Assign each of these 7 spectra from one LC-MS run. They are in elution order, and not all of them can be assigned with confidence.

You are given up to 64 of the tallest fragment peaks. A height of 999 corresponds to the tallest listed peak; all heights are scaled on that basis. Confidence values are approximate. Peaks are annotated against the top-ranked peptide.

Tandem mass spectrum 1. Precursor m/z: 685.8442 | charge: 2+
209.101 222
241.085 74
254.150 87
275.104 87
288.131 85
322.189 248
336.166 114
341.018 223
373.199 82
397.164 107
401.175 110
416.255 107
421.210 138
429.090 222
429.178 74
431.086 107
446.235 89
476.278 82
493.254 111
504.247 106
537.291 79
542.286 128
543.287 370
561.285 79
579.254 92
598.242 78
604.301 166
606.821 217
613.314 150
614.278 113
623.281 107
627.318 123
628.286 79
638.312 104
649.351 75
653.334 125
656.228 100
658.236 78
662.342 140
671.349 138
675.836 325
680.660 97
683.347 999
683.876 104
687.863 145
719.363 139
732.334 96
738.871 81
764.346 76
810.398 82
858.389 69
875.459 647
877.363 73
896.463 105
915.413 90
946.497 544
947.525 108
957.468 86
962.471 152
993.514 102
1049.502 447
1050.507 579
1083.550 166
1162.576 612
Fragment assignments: none
ID: no reliable match
Observed mass: 1369.674 Da

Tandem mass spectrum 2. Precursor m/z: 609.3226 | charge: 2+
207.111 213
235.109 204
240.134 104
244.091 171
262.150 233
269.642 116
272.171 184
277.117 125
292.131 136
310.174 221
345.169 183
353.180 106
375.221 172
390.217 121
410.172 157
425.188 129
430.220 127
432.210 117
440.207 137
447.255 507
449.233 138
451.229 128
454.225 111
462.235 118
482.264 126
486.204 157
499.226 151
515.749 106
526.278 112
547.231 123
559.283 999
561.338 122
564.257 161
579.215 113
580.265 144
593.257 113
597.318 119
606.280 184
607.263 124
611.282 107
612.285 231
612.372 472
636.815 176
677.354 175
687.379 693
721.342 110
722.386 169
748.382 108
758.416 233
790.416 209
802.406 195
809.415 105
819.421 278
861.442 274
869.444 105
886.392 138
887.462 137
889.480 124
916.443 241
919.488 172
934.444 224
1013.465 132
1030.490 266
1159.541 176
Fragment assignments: 449.233 [y4]; 564.257 [y5 +D]; 677.354 [y6 +L]; 748.382 [y7 +A]; 819.421 [y8 +A]; 934.444 [y9 +D]; 432.210 [y4-NH3]; 547.231 [y5-NH3]; 916.443 [y9-H2O]
ID: AIVDAALDQSSK
Reliability: high
Monoisotopic mass: 1216.6299 Da | Share of listed intensity explained: 13% | Bonds covered: 6 of 11 | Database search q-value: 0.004 | Observed mass: 1216.631 Da

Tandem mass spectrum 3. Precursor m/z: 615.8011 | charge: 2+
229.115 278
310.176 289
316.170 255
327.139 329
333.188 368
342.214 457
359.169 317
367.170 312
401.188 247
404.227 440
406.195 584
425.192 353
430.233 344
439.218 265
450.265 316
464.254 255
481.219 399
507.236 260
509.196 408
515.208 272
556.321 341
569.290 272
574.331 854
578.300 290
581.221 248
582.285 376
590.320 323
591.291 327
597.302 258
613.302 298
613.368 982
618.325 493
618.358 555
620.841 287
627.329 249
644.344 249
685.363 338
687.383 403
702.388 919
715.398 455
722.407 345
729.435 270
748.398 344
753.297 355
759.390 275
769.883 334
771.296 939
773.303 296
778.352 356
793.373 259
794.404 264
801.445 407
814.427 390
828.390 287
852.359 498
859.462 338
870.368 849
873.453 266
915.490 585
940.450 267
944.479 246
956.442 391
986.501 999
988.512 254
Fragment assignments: 722.407 [y6]; 859.462 [y7 +H]; 430.233 [y7++]; 988.512 [y8 +E]; 509.196 [b4]; 771.296 [b6 +FD]; 870.368 [b7 +V]; 753.297 [b6-H2O]; 852.359 [b7-H2O]
ID: (+42.01)-AEEHFDVLTK
Reliability: very low
Observed mass: 1229.588 Da

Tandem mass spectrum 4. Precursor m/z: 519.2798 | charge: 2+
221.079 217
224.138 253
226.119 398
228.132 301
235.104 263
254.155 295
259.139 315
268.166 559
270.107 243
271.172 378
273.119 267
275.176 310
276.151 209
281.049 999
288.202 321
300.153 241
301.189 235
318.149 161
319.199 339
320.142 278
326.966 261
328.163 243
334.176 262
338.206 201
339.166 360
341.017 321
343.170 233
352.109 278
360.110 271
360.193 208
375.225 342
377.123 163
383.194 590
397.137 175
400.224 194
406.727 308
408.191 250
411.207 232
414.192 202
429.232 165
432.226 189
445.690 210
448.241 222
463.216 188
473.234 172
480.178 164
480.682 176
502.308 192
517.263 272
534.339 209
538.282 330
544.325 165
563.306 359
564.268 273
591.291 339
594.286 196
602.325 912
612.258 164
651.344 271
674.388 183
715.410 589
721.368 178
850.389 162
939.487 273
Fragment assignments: 276.151 [y2 +EK]; 375.225 [y3 +V]; 538.282 [y4 +Y]; 429.232 [b4]
ID: VDLTAYVEK
Reliability: low
Observed mass: 1036.545 Da

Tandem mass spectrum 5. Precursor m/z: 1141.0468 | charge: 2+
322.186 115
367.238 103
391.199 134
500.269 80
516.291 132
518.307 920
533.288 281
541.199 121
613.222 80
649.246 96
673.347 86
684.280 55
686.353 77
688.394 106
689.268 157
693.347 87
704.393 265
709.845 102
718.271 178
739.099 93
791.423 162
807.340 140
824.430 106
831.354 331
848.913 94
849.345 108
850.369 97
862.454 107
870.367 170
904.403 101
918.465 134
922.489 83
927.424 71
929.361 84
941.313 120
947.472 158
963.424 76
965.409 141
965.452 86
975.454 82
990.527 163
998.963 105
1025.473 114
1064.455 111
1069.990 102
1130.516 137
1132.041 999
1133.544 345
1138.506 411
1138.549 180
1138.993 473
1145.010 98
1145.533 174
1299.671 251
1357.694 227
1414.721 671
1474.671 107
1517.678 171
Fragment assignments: none
ID: not identified
Observed mass: 2280.079 Da

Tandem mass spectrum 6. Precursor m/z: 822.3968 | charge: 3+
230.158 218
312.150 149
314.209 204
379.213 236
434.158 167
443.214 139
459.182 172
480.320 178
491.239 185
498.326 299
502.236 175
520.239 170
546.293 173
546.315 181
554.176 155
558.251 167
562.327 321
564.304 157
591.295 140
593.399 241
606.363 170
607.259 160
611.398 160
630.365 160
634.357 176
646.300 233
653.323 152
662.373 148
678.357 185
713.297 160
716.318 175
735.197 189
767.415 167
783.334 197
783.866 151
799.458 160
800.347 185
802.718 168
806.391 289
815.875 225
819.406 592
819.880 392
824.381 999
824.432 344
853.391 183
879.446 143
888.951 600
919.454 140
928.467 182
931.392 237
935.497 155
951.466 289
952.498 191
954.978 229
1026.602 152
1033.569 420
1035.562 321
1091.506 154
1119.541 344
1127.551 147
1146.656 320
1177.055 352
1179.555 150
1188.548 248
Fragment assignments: none
ID: not identified
Observed mass: 2464.169 Da

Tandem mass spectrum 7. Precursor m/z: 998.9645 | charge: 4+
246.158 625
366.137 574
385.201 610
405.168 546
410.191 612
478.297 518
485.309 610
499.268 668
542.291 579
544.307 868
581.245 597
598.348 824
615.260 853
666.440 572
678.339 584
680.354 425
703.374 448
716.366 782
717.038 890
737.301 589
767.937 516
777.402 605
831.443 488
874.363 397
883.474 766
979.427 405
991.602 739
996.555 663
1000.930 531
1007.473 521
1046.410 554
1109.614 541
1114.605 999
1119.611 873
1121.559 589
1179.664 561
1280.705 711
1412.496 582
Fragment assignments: none
ID: no peptide assigned
Observed mass: 3991.829 Da

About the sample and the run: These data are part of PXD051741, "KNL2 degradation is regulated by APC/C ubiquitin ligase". The analysed material came from Arabidopsis thaliana. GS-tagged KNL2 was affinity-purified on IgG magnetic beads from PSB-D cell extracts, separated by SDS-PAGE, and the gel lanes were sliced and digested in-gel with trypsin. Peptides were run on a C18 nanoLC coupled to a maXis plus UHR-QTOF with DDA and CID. The sample: extract: IgG bead affinity purification, in-gel tryptic digest. The digest was prepared with trypsin. Instrument = maXis.